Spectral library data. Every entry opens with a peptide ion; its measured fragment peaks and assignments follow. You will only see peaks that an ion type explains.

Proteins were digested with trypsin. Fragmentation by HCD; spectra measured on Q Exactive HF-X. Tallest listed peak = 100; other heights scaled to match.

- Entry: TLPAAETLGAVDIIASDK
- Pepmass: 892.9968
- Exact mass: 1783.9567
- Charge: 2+
mass/charge	int [%]	ion
129.10	10	y1-H2O+
141.10	16	int. PA-CO
147.11	10	y1+
169.10	37	int. PA
187.15	38	a2+
197.13	6	b2-H2O+
215.14	23	b2+
240.14	39	int. PAA
349.18	15	y3+
369.18	48	int. PAAE
420.21	25	y4+
436.26	11	b5-H2O+
470.23	23	int. PAAET
533.30	17	y5+
555.32	8	a6+
565.31	21	b6-H2O+
583.32	21	b6+
646.39	12	y6+
761.42	22	y7+
776.92	22	y16-H2O++
785.93	95	y16++
860.48	21	y8+
931.52	23	y9+
988.54	100	y10+
1101.63	37	y11+
1202.68	40	y12+
1331.72	25	y13+
1402.76	24	y14+
1473.79	7	y15+
1570.85	15	y16+
Posterior probability: 99%